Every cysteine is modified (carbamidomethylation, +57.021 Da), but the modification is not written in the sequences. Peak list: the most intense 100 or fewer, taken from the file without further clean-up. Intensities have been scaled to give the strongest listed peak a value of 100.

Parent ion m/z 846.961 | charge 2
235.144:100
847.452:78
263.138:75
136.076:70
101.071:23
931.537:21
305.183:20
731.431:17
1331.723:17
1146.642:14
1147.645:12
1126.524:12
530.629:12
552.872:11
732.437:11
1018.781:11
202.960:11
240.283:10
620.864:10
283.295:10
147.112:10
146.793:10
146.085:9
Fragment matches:
101.07 imm(Q)
136.08 imm(Y)
147.11 y1
235.14 a2
263.14 b2
305.18 y3
731.43 y7
732.44 y7+i
931.54 y9
1146.64 y11
1147.65 y11+i
1331.72 y13
Best match: YVVGQNTSLAELLGTK
Assignment confidence: 0.90
Molecular formula: C75H125N19O25 | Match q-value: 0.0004 | Measured neutral mass: 1691.907 Da | Residues whose order the peaks leave open: Y1-V2, G4-Q5, N6-T7, S8-L9, A10-L13, G14-T15

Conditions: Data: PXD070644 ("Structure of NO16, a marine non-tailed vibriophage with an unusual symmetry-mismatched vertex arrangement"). Species in the dataset: Vibrio anguillarum and Elsinorevirus NO16. Conditions of this sample: material: SDS-PAGE gel band (60 kDa) of purified phage preparation; extract: in-gel trypsin digestion. Cleavage enzyme: trypsin. Acquisition details: instrument Orbitrap Exploris 240, fragmentation HCD.